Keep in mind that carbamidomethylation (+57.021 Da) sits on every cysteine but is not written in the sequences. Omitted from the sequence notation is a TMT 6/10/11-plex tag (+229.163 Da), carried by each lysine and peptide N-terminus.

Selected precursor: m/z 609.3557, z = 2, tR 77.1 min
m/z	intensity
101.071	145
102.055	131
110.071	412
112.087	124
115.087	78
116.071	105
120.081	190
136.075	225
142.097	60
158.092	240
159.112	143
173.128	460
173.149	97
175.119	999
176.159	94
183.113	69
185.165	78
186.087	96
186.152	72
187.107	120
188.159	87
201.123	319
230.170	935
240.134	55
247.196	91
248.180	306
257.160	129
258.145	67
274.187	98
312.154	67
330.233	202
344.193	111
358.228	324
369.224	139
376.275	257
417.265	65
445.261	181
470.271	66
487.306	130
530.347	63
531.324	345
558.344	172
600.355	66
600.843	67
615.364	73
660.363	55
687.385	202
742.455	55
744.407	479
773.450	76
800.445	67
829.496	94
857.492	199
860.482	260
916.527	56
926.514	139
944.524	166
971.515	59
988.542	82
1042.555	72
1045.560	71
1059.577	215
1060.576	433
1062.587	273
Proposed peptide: QSLEGLSVR
Chance of being right: 0.99
Calculated mass: 1216.6978 Da; Precursor error: -0.8 ppm; Explained intensity: 64%; Cleavages seen: 8 of 8; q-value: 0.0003; Residues the ladder does not order: none
Ion assignments: y1 at 175.12; whole tag at 230.17; b5 at 744.41; internal SL-28 at 173.13; y5 at 531.32; b1 at 358.23; internal SL at 201.12; y8 at 860.48; y1-17 at 158.09; b4 at 687.39; a1 at 330.23; b6 at 857.49; b2 at 445.26; b3 at 558.34; b7 at 944.52; immonium Q at 101.07; internal SV-28 at 159.11; b7-18 at 926.51; immonium E at 102.06; y2-17 at 257.16; immonium R-17 at 112.09; internal SV at 187.11; y3-17 at 344.19; y2 at 274.19; a6 at 829.50; y7 at 773.45; internal SL-18 at 183.11; internal GLS at 258.15; precursor-17^2 at 600.84; precursor-18^2 at 600.36; a2 at 417.27; a3 at 530.35; a7 at 916.53; y6 at 660.36; internal GLS-18 at 240.13

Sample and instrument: The specimen is from Mus musculus. Recorded for this sample: material: primary lung fibroblasts; tmt channels: control, hypoosmotic, hyperosmotic, low temperature, high temperature (duplicates) mixed in one run. Enzyme used for proteolysis: trypsin. Data were collected with HCD fragmentation on Q Exactive.